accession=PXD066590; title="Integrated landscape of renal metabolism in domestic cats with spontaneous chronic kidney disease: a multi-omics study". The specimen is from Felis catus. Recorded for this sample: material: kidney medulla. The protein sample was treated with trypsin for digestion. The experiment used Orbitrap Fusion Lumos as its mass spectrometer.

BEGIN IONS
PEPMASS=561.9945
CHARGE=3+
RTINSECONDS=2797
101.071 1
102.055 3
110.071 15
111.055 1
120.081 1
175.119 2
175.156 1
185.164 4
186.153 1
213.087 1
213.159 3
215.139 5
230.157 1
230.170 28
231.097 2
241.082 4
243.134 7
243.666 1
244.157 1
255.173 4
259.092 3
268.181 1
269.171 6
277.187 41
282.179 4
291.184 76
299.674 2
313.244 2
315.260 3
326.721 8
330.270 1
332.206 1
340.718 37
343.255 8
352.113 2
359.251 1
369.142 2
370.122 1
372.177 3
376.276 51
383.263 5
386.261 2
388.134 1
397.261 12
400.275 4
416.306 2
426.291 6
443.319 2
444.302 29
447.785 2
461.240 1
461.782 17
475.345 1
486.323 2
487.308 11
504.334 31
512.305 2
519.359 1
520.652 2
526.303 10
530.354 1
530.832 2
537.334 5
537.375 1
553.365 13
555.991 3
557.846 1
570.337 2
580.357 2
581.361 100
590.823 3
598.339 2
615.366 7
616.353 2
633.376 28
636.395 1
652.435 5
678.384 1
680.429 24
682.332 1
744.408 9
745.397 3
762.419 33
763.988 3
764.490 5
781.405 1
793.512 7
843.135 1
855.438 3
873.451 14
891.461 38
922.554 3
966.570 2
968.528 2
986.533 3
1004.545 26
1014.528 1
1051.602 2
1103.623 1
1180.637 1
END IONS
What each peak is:
- 101.071: Imm-Q
- 102.055: Imm-E
- 110.071: Imm-H
- 185.164: internal VL-CO
- 213.159: internal VL
- 215.139: internal LE-CO
- 230.170: intact tag
- 231.097: internal EE-CO
- 241.082: internal EE-H2O
- 243.134: internal LE
- 244.157: y2-NH3(2+)
- 259.092: internal EE
- 282.179: b3-H2O(2+)
- 291.184: b3(2+)
- 315.260: a1
- 340.718: b4(2+)
- 343.255: b1
- 359.251: y1-NH3
- 370.122: internal EEE-H2O
- 372.177: internal LEE
- 376.276: y1
- 388.134: internal EEE
- 397.261: b5(2+)
- 416.306: a2
- 426.291: b2-H2O
- 444.302: b2
- 461.782: b6(2+)
- 486.323: y2-H2O
- 487.308: y2-NH3
- 504.334: y2
- 526.303: b7(2+)
- 553.365: a3
- 555.991: prec-H2O(3+)
- 581.361: b3
- 590.823: b8(2+)
- 615.366: y3-H2O
- 616.353: y3-NH3
- 633.376: y3
- 652.435: a4
- 680.429: b4
- 744.408: y4-H2O
- 745.397: y4-NH3
- 762.419: y4
- 793.512: b5
- 873.451: y5-H2O
- 891.461: y5
- 922.554: b6
- 986.533: y6-H2O
- 1004.545: y6
- 1051.602: b7
- 1103.623: y7
- 1180.637: b8
Best candidate: [TMT6plex]-LTHVLEEEQK[TMT6plex] [99%]
Elemental formula: C69[13C]8H128N16[15N]2O23; Precursor error: +0.5 ppm; Cleavages seen: 9 of 9; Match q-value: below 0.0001; From protein: Ubiquinone biosynthesis protein (COQ9, A0ABI7VW78); Species: Felis catus; Neutral mass: 1682.962 Da